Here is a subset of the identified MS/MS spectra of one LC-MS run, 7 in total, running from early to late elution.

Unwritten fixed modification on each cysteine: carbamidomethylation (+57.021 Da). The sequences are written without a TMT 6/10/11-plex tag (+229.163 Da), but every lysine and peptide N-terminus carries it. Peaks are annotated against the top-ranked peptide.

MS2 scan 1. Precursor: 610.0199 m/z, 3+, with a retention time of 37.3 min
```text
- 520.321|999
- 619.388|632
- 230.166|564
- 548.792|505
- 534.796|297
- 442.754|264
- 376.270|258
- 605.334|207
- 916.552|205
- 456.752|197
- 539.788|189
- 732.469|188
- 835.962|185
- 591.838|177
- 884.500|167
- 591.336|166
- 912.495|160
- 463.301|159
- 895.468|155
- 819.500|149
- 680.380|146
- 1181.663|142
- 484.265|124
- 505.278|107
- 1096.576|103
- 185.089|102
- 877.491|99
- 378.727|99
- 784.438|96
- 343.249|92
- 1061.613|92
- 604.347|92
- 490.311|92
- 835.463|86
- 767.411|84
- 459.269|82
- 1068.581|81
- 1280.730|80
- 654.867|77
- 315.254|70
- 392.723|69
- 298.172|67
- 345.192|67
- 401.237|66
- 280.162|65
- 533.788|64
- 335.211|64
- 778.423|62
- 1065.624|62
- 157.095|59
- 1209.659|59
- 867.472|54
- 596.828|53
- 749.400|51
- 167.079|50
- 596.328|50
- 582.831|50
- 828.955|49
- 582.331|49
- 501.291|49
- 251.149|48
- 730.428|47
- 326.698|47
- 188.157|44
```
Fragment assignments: [(376.270, "y1 +K"), (463.301, "y2 +S"), (520.321, "y3 +G"), (619.388, "y4 +V"), (732.469, "y5 +L"), (819.500, "y6 +S"), (916.552, "y7 +P"), (345.192, "b1 +D"), (501.291, "b2 +R"), (251.149, "b2++"), (784.438, "b5 +PVS"), (392.723, "b5++"), (912.495, "b6 +Q"), (456.752, "b6++"), (505.278, "b7++ +P"), (1096.576, "b8 +S"), (548.792, "b8++"), (1209.659, "b9 +L"), (605.334, "b9++"), (654.867, "b10++ +V"), (484.265, "b2-NH3"), (680.380, "b4-NH3"), (767.411, "b5-NH3"), (895.468, "b6-NH3"), (539.788, "b8-H2O++"), (596.328, "b9-H2O++"), (884.500, "a6"), (1068.581, "a8"), (1181.663, "a9"), (604.347, "precursor-NH3+++"), (157.095, "int(VG)"), (167.079, "int(PS-H2O)"), (185.089, "int(PS)"), (280.162, "int(PSL-H2O)"), (298.172, "int(PSL)"), (230.166, "whole tag"), (596.828, "b9-H2O++ M+1")]
Possible identities:
1. DRPVSQPSLVGSK | 0.99
Precursor error: -13.2 ppm | Matched intensity: 72%

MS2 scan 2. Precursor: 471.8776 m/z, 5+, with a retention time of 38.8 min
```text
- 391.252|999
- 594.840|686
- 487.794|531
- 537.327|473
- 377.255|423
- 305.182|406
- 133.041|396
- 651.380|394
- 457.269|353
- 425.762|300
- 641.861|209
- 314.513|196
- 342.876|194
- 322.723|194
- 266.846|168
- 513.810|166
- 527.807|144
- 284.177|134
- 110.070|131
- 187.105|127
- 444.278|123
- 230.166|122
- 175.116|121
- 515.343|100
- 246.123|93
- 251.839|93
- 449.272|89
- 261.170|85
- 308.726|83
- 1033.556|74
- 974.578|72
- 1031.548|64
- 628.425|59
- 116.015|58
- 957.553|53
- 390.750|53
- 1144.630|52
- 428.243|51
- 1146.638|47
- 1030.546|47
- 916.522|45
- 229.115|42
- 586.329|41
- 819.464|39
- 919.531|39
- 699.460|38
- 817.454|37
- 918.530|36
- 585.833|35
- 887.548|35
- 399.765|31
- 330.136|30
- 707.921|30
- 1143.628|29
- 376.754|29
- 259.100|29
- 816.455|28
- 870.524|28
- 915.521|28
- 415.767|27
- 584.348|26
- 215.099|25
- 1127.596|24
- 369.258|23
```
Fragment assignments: [(175.116, "y1 +R"), (415.767, "y5++"), (887.548, "y6 +G"), (444.278, "y6++"), (974.578, "y7 +S"), (487.794, "y7++"), (537.327, "y8++ +V"), (594.840, "y9++ +D"), (651.380, "y10++ +L"), (707.921, "y11++ +I"), (322.723, "b2++ +GK"), (391.252, "b3++ +H"), (261.170, "b3+++"), (314.513, "b4+++ +C"), (527.807, "b5++ +I"), (584.348, "b6++ +L"), (641.861, "b7++ +D"), (428.243, "b7+++"), (515.343, "y2-NH3"), (628.425, "y3-NH3"), (699.460, "y4-NH3"), (870.524, "y6-NH3"), (957.553, "y7-NH3"), (585.833, "y9-H2O++"), (586.329, "y9-NH3++"), (187.105, "int(VS)"), (215.099, "int(DV)"), (229.115, "int(LD)"), (259.100, "int(SGN)"), (330.136, "int(SGNA)"), (110.070, "imm. H"), (133.041, "imm. C(cam)"), (230.166, "whole tag")]
Possible identities:
1. GKHCILDVSGNAIKR | 0.99
Precursor error: -13.1 ppm | Matched intensity: 63%

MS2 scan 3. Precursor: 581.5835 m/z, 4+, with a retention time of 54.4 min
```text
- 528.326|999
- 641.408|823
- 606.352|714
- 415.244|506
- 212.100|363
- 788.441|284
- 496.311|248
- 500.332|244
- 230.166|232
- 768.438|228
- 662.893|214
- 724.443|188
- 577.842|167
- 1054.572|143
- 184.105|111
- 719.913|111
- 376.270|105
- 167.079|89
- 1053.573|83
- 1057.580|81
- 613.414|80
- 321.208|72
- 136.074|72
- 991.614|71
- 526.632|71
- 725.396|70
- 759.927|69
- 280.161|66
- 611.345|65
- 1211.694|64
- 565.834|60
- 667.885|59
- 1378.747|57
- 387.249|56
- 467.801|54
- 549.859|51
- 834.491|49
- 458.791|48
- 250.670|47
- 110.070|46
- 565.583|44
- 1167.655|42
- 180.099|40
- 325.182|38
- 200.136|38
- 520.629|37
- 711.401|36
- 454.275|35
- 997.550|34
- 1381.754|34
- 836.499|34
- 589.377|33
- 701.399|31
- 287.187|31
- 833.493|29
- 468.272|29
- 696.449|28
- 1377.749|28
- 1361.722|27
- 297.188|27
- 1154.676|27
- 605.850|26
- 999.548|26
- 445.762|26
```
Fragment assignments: [(376.270, "y1 +K"), (467.801, "y4++ +SNK"), (991.614, "y5 +G"), (496.311, "y5++"), (1154.676, "y6 +Y"), (577.842, "y6++"), (1211.694, "y7 +G"), (606.352, "y7++"), (662.893, "y8++ +I"), (719.913, "y9++ +N"), (768.438, "y10++ +P"), (287.187, "b1 +G"), (415.244, "b2 +Q"), (528.326, "b3 +I"), (641.408, "b4 +L"), (788.441, "b5 +M[+15.9949]"), (458.791, "y4-H2O++"), (711.401, "y9-NH3++"), (759.927, "y10-NH3++"), (724.443, "b5-CH4SO"), (387.249, "a2"), (500.332, "a3"), (613.414, "a4"), (565.583, "precursor-CH4SO++++"), (184.105, "int(PN-CO)"), (212.100, "int(PN)"), (325.182, "int(PNI)"), (136.074, "imm. Y"), (230.166, "whole tag"), (565.834, "precursor-CH4SO++++ M+1")]
Possible identities:
1. GQILM[+15.9949]PNIGYGSNKK | 0.99
Precursor error: -12.4 ppm | Matched intensity: 79%

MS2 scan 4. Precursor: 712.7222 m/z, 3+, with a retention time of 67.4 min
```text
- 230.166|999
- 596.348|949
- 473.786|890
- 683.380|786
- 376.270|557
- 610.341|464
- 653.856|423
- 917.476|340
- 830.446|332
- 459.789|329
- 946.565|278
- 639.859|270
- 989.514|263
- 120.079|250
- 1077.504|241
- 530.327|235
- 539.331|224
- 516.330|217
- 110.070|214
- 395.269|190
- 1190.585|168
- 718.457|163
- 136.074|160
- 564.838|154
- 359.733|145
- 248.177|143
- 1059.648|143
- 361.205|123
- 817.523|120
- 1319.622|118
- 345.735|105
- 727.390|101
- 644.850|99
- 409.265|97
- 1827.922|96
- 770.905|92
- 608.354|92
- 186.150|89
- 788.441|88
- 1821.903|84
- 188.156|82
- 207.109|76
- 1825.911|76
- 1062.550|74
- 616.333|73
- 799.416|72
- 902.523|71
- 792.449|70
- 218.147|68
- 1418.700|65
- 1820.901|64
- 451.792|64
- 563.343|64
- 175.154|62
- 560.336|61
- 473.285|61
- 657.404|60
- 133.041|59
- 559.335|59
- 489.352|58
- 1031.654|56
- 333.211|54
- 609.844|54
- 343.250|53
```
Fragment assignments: [(376.270, "y1 +K"), (539.331, "y2 +Y"), (596.348, "y3 +G"), (683.380, "y4 +S"), (830.446, "y5 +F"), (917.476, "y6 +S"), (1077.504, "y7 +C"), (1190.585, "y8 +L"), (1319.622, "y9 +E"), (1418.700, "y10 +V"), (361.205, "b1 +M"), (718.457, "b2 +K"), (359.733, "b2++"), (817.523, "b3 +V"), (409.265, "b3++"), (946.565, "b4 +E"), (473.786, "b4++"), (1059.648, "b5 +L"), (530.327, "b5++"), (610.341, "b6++ +C"), (653.856, "b7++ +S"), (727.390, "b8++ +F"), (770.905, "b9++ +S"), (799.416, "b10++ +G"), (644.850, "b7-H2O++"), (333.211, "a1"), (1031.654, "a5"), (120.079, "imm. F"), (133.041, "imm. C(cam)"), (136.074, "imm. Y"), (230.166, "whole tag")]
Possible identities:
1. MKVELCSFSGYK | 0.99
Precursor error: -13.1 ppm | Matched intensity: 71%

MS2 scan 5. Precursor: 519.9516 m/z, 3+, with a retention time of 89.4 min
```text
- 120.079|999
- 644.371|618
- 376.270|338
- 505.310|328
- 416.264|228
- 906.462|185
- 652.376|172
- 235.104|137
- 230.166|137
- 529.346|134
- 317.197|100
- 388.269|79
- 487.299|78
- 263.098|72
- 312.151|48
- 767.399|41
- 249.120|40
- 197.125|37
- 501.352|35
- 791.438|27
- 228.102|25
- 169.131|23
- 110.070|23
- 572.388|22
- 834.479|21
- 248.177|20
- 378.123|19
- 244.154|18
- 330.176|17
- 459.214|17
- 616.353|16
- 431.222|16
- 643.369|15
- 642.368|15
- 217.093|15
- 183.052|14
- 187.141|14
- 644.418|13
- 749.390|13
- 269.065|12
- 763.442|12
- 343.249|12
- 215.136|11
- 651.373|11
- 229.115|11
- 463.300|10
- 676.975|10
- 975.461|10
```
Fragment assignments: [(376.270, "y1 +K"), (505.310, "y2 +E"), (652.376, "y3 +F"), (767.399, "y4 +D"), (317.197, "b1 +S"), (416.264, "b2 +V"), (529.346, "b3 +L"), (644.371, "b4 +D"), (791.438, "b5 +F"), (906.462, "b6 +D"), (487.299, "y2-H2O"), (244.154, "y2-H2O++"), (749.390, "y4-H2O"), (388.269, "a2"), (501.352, "a3"), (763.442, "a5"), (229.115, "int(LD)"), (235.104, "int(DF-CO)"), (263.098, "int(DF)"), (378.123, "int(DFD)"), (120.079, "imm. F"), (230.166, "whole tag")]
Possible identities:
1. SVLDFDFEK | 0.99
Precursor error: -10.4 ppm | Matched intensity: 89%

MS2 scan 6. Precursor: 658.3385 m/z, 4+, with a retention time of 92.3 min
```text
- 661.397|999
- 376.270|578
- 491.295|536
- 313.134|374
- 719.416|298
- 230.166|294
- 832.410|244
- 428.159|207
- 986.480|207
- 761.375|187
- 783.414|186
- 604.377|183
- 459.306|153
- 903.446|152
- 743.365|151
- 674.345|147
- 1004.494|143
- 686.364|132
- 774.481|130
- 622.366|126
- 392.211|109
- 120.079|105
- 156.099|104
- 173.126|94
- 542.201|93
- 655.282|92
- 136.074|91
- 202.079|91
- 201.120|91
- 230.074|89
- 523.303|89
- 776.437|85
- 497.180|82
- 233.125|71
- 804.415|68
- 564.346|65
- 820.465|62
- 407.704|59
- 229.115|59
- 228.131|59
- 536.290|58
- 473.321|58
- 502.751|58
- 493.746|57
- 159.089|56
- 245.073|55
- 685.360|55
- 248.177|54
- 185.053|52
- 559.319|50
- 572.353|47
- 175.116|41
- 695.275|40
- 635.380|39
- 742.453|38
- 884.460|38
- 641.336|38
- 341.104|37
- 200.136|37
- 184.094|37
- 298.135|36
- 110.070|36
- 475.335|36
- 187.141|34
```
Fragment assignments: [(376.270, "y1 +K"), (523.303, "y2 +M[+15.9949]"), (686.364, "y3 +Y"), (783.414, "y4 +P"), (392.211, "y4++"), (884.460, "y5 +T"), (559.319, "b3 +LSE"), (674.345, "b4 +D"), (761.375, "b5 +S"), (832.410, "b6 +A"), (903.446, "b7 +A"), (1004.494, "b8 +T"), (459.306, "y2-CH4SO"), (622.366, "y3-CH4SO"), (719.416, "y4-CH4SO"), (820.465, "y5-CH4SO"), (743.365, "b5-H2O"), (986.480, "b8-H2O"), (804.415, "a6"), (136.074, "imm. Y"), (230.166, "whole tag")]
Possible identities:
1. LSEDSAATLLSINSDTPYM[+15.9949]K | 0.99
Precursor error: -11.9 ppm | Matched intensity: 43%

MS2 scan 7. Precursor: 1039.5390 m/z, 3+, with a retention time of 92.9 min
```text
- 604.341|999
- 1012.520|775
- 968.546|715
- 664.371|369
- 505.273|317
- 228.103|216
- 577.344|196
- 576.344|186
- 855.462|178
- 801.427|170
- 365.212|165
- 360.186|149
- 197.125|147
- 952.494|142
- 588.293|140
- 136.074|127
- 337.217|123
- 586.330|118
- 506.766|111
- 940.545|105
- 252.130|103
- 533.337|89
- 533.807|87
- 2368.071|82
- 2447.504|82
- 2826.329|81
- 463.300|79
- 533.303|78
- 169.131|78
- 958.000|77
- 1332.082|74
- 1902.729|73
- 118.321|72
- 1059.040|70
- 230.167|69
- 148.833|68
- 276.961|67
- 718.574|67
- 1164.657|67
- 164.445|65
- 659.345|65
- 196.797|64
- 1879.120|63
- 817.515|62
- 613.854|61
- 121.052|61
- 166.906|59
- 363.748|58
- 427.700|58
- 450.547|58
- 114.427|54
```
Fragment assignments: [(463.300, "y2 +SK"), (577.344, "y3 +N"), (664.371, "y4 +S"), (801.427, "y5 +H"), (1012.520, "y7 +PN"), (506.766, "y7++"), (505.273, "b3 +SST"), (604.341, "b4 +V"), (855.462, "b7 +PPG"), (968.546, "b8 +L"), (1164.657, "b10 +PV"), (586.330, "b4-H2O"), (576.344, "a4"), (940.545, "a8"), (169.131, "int(VP-CO)"), (197.125, "int(VP)"), (252.130, "int(PPG)"), (360.186, "int(PVY)"), (365.212, "int(PPGL)"), (588.293, "int(PVYLD)"), (136.074, "imm. Y"), (230.167, "whole tag")]
Possible identities:
1. SSTVPPGLPVYLDLCYIPNHSNSK | 0.90
Precursor error: -15.0 ppm | Matched intensity: 70%

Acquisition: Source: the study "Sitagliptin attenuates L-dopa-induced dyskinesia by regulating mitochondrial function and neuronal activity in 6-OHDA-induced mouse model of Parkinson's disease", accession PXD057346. Material from Mus musculus was analysed. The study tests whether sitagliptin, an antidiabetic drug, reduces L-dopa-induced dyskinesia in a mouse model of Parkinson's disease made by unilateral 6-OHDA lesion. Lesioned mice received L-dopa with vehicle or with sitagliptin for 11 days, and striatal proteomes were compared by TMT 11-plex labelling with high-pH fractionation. Sample conditions: run type: fraction series; material: striatum; mixed conditions: vehicle + L-dopa and sitagliptin + L-dopa; fraction: fraction 01. Cleaved with trypsin. Instrument: Orbitrap Exploris 240; fragmentation: HCD.